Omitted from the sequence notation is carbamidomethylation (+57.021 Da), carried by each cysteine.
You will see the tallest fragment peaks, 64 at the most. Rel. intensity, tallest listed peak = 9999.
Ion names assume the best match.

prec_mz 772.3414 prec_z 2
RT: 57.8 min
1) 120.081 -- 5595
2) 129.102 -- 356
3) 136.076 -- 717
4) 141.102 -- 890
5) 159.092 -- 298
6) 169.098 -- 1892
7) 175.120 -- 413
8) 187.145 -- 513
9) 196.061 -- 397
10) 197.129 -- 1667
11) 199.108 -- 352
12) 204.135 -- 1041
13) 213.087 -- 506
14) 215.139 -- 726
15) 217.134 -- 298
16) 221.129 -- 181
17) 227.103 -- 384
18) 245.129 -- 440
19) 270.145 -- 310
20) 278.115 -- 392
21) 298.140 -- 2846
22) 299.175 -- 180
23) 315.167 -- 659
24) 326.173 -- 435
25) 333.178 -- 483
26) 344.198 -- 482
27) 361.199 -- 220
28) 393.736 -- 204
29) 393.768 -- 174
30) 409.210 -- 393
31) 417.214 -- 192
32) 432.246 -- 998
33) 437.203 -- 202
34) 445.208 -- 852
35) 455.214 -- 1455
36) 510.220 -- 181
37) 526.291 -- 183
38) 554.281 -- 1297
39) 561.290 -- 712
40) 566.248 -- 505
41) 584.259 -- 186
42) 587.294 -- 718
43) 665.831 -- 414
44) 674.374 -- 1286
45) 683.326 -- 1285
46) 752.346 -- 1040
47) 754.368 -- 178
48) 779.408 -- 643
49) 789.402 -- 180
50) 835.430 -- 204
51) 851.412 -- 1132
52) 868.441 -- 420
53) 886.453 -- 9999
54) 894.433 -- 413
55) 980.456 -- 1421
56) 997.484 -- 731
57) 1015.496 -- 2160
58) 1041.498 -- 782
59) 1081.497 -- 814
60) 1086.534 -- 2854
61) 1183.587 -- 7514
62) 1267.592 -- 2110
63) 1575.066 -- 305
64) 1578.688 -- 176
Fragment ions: 175.120 is y1 +R, 779.408 is y6, 894.433 is y7 +D, 1041.498 is y8 +F, 1267.592 is y10 +PE, 213.087 is b2-CH4SO, 120.081 is imm(F)
Call: EM[+15.9949]PEFDFTLNER [0.90]
Elemental formula: C67H98N16O24S | Mass error: +1.4 ppm | Matched intensity: 16% | Cleavages seen: 5 of 11 | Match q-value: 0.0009 | From protein: Uncharacterized protein (TPHV1_80002, A0A0B7GX40) | Residues: 143-154
Probably co-isolated: LTFPAEPDLEVEGK/2 at m/z 772.90, with 204.135 is y2, 215.139 is b2, 333.178 is y3, 432.246 is y4, 561.290 is y5, 674.374 is y6, 789.402 is y7, 886.453 is y8, 1015.496 is y9, 1086.534 is y10, 1183.587 is y11

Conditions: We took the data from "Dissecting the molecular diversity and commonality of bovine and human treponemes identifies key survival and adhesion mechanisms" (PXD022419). Protease for the digest: trypsin. Measured on Q Exactive.